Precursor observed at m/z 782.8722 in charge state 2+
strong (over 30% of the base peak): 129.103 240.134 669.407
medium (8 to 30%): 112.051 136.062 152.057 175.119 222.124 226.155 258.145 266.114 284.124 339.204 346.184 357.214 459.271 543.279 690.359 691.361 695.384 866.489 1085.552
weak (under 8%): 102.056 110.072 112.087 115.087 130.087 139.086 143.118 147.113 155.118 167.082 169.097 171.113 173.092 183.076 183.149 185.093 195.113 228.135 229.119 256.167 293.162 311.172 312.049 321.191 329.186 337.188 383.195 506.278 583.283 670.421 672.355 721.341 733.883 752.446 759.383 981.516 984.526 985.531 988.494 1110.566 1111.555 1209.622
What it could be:
  EKVEDNT(ph)PILGNR | 99%
Modifications: phosphorylation on T7; Monoisotopic mass: 1563.7294 Da; Error: +0.3 ppm; Share of listed intensity explained: 34%; Measured neutral mass: 1563.730 Da
Peak identities: 102.06 is a1, 112.09 is immonium R-NH3, 175.12 is y1, 240.13 is b2-H2O, 258.15 is b2, 339.20 is b3-H2O, 346.18 is y3, 357.21 is b3, 459.27 is y4, 669.41 is y6, 670.42 is y6 13C, 733.88 is precursor-H3PO4++, 752.45 is y7-H3PO4, 866.49 is y8-H3PO4, 981.52 is y9-H3PO4, 1110.57 is y10-H3PO4, 1111.56 is y10-H3PO4 13C, 1209.62 is y11-H3PO4

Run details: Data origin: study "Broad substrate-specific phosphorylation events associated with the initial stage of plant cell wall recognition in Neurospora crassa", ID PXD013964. The sample was taken from Neurospora crassa. Recorded for this sample: strain: FGSC 2489; genotype: wild type; medium: Vogel's salts, pre-grown on 2% sucrose; treatment: D-xylose; dose: 2 mM; time: 2 minute; extract: IMAC phosphopeptide enrichment. Measured on Q Exactive.